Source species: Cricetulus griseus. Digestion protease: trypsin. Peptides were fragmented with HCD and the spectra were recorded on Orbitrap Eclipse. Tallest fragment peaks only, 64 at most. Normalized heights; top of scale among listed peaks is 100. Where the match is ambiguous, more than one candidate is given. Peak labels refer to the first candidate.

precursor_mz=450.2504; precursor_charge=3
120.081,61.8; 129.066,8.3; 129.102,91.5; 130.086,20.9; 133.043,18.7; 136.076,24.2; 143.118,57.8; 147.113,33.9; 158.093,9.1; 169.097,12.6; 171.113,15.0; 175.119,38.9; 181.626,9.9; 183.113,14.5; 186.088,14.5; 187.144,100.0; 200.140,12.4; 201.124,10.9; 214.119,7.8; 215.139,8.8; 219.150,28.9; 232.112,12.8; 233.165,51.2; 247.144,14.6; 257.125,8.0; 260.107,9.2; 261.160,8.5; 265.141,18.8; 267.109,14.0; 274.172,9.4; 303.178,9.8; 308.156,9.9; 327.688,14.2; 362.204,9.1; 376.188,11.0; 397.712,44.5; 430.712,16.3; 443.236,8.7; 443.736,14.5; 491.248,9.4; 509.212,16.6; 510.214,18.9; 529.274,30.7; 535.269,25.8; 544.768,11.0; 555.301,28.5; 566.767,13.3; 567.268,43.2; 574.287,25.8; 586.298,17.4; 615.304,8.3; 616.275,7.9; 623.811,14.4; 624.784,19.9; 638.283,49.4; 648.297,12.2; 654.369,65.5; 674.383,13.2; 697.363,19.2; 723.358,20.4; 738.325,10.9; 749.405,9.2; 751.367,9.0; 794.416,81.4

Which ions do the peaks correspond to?
175.119 is y1+ +R, 303.178 is y2+ +Q, 529.274 is y4+ +PE, 265.141 is y4++, 697.363 is y6+ +PA, 794.416 is y7+ +P, 397.712 is y7++, 171.113 is b2+ +GL, 158.093 is y1-NH3+, 143.118 is a2+, 257.125 is internal NAA

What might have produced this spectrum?
GLNAAKPPAPEQR - 99%

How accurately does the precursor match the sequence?
The theoretical m/z is 450.2492, which gives an error of +2.6 ppm.

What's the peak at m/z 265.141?
The signal at m/z 265.141 corresponds to y4++, namely the last 4 residues (PEQR), charge 2+.

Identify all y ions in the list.
y1, y2, y4, y6 and y7.

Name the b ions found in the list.
b2.